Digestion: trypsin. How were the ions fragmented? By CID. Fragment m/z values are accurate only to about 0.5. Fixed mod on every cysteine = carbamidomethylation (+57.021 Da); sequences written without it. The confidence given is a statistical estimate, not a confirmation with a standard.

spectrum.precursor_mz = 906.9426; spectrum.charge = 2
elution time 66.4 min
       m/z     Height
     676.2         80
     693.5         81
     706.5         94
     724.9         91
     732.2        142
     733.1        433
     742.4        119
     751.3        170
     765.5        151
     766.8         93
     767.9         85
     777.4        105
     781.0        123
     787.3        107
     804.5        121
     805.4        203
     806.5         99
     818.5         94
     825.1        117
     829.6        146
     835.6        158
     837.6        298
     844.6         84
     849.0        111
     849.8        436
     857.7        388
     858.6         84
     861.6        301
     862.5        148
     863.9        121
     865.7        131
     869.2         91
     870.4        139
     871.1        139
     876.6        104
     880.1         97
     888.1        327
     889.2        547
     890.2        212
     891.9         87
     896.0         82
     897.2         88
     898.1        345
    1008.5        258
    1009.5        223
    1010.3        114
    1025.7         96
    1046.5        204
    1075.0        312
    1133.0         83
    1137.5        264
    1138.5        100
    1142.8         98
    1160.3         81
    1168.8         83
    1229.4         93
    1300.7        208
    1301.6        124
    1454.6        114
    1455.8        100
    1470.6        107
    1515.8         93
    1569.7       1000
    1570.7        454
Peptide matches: {"VPTSQYEFGANFLDPK": "almost certain"}
PTMs: none | Calculated mass: 1811.8730 Da | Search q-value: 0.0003 | Order not fixed by the main ion series: P2-T3, S4-Q5, A10-L13, P15-K16
Marked peaks:
676.2	b6
777.4	a7
787.3	b7-H2O
804.5	y7
805.4	b7
806.5	b7 isotope
857.7	y15++
861.6	y8
862.5	y8 isotope
898.1	precursor-H2O++
1008.5	y9
1137.5	y10
1138.5	y10 isotope
1300.7	y11
1301.6	y11 isotope
1454.6	b13
1455.8	b13 isotope
1515.8	y13
1569.7	b14
1570.7	b14 isotope